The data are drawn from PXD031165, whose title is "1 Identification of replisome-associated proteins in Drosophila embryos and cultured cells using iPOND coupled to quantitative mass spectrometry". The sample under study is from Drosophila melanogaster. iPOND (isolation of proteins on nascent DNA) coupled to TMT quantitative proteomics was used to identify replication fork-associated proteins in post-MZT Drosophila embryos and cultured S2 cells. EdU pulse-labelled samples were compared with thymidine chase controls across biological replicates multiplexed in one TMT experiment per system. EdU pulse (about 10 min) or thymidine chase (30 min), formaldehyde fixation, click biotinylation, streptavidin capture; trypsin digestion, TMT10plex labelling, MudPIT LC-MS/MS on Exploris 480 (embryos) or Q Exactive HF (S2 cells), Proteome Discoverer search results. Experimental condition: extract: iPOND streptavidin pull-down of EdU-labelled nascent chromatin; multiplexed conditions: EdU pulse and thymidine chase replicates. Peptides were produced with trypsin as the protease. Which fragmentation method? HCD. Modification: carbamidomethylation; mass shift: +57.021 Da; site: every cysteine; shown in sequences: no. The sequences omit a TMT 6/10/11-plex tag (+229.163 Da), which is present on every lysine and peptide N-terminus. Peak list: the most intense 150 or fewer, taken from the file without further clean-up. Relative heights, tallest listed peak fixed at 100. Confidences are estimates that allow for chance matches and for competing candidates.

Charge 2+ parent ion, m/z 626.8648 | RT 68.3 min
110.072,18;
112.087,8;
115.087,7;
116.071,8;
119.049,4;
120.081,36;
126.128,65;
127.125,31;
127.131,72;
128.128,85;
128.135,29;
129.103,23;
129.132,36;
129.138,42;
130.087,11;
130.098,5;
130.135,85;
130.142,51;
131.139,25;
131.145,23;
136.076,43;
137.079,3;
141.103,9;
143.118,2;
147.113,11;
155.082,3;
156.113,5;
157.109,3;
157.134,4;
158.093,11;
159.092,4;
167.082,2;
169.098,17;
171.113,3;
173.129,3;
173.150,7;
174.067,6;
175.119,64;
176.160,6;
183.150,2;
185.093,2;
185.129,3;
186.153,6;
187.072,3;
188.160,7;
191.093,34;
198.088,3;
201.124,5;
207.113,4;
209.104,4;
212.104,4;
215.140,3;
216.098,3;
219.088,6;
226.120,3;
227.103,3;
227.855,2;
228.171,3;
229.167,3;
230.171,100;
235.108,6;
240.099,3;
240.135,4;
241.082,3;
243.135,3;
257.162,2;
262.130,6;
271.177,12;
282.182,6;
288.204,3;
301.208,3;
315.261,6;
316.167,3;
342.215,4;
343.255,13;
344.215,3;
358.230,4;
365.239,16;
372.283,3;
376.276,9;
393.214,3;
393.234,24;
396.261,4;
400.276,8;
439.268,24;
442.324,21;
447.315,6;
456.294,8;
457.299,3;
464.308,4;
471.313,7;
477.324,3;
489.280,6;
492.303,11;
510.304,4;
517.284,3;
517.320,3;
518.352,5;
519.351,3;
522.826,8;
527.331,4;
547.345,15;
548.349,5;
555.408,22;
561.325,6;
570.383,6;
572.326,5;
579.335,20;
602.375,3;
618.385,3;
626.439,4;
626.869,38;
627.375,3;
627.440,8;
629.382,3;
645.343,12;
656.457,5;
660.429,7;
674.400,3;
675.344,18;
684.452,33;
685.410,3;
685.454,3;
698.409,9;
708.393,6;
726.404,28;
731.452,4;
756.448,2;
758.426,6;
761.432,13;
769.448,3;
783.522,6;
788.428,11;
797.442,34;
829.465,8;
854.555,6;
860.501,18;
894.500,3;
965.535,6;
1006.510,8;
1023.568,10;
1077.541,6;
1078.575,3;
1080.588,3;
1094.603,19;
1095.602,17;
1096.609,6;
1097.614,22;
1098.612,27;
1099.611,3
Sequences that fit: {"YVSFAPALR": "firm, 99%"}
Modified residues: only the fixed ones | Formula: C57[13C]4H94N13[15N]O14 | Calculated monoisotopic mass: 1251.7178 Da | Backbone bonds with an ion: 8 of 8 | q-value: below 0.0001 | Protein match: THO complex subunit 5 (thoc5, Q9W1F4) | Taxon: Drosophila melanogaster
Fragment matches: y1 175.119; y2 288.204; y4 456.294; y5 527.331; y6 674.400; y7 761.432; y8 860.501; b1 393.234; b2 492.303; b3 579.335; b4 726.404; b5 797.442; b6 894.500; b7 965.535; y1-H2O 157.109; y1-NH3 158.093; y2-NH3 271.177; y3-NH3 342.215; y4-NH3 439.268; y5-NH3 510.304; b3-H2O 561.325; b4-H2O 708.393; a1 365.239; a2 464.308; a4 698.409; a5 769.448; precursor^2 626.869; int(APA) 240.135; int(PAL) 282.182; int(FAP) 316.167; imm(R-NH3) 112.087; imm(F) 120.081; imm(Y) 136.076; tag ion 230.171; tag reporter 126.128; tag reporter 127.125; tag reporter 127.131; tag reporter 128.128; tag reporter 128.135; tag reporter 129.132; tag reporter 129.138; tag reporter 130.135; tag reporter 130.142; tag reporter 131.139; tag reporter 131.145; imm(Y) M+1 137.079; y4 M+1 457.299; precursor^2 M+1 627.375